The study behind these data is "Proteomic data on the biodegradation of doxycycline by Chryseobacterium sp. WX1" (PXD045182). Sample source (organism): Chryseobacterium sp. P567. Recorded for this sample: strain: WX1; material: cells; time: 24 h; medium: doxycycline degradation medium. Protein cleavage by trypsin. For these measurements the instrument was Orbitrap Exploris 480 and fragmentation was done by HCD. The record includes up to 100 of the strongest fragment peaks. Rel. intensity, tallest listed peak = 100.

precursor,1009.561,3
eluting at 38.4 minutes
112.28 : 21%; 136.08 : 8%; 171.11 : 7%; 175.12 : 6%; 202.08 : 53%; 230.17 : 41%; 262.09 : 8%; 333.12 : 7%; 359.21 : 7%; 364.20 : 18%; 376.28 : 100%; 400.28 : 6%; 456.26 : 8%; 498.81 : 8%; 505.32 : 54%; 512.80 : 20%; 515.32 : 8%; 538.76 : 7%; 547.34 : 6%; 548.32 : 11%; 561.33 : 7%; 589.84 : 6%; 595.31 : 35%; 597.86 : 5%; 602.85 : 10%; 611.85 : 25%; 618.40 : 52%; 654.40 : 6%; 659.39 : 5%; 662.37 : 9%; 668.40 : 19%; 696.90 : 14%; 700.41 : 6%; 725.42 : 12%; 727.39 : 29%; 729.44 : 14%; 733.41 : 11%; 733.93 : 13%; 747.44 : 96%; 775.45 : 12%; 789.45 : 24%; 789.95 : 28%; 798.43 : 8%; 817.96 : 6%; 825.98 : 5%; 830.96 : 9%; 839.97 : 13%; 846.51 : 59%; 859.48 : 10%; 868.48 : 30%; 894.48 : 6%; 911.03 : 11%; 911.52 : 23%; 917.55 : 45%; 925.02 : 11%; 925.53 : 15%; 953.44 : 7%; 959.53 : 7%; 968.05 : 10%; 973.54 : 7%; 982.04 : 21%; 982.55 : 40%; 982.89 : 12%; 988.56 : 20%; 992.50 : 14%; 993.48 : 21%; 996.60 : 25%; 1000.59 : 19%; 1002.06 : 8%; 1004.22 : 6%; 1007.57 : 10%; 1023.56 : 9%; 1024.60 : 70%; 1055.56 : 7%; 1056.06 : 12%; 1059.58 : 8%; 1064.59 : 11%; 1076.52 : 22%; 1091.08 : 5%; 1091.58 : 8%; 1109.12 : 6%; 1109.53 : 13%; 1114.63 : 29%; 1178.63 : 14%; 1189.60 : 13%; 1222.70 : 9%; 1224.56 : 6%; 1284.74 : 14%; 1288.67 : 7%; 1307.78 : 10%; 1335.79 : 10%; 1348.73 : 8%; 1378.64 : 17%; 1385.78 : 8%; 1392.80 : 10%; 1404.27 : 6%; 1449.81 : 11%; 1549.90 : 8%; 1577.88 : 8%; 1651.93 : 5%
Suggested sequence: [TMT6plex]-ERPDALLPTLGGQTGLNM[Oxidation]AVELEK[TMT6plex]
P(correct): 0.99
Bonds covered: 22 of 23 | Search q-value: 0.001 | Observed mass: 3025.661 Da | Order not shown by the fragments: P3-D4
Fragment ions: [(376.28, "y1"), (505.32, "y2"), (618.40, "y3"), (747.44, "y4"), (846.51, "y5"), (917.55, "y6"), (1064.59, "y7"), (1178.63, "y8"), (1348.73, "y10"), (359.21, "b1"), (515.32, "b2"), (727.39, "b4"), (364.20, "b4^2"), (798.43, "b5"), (911.52, "b6"), (456.26, "b6^2"), (1024.60, "b7"), (512.80, "b7^2"), (561.33, "b8^2"), (1222.70, "b9"), (611.85, "b9^2"), (1335.79, "b10"), (668.40, "b10^2"), (1392.80, "b11"), (696.90, "b11^2"), (1449.81, "b12"), (725.42, "b12^2"), (1577.88, "b13"), (789.45, "b13^2"), (839.97, "b14^2"), (868.48, "b15^2"), (925.02, "b16^2"), (982.04, "b17^2"), (1055.56, "b18^2"), (1091.08, "b19^2"), (729.44, "y4-H2O"), (1000.59, "y7-CH4SO"), (1114.63, "y8-CH4SO"), (1284.74, "y10-CH4SO"), (1385.78, "y11-CH4SO"), (894.48, "b6-NH3"), (1007.57, "b7-NH3"), (602.85, "b9-H2O^2"), (659.39, "b10-H2O^2"), (830.96, "b14-H2O^2"), (859.48, "b15-H2O^2"), (996.60, "a7"), (1307.78, "a10"), (1549.90, "a13"), (171.11, "int. LG"), (262.09, "int. NM[Oxidation]"), (333.12, "int. NM[Oxidation]A"), (230.17, "cleaved tag"), (789.95, "b13^2 iso1"), (925.53, "b16^2 iso1"), (982.55, "b17^2 iso1"), (1056.06, "b18^2 iso1"), (1091.58, "b19^2 iso1")]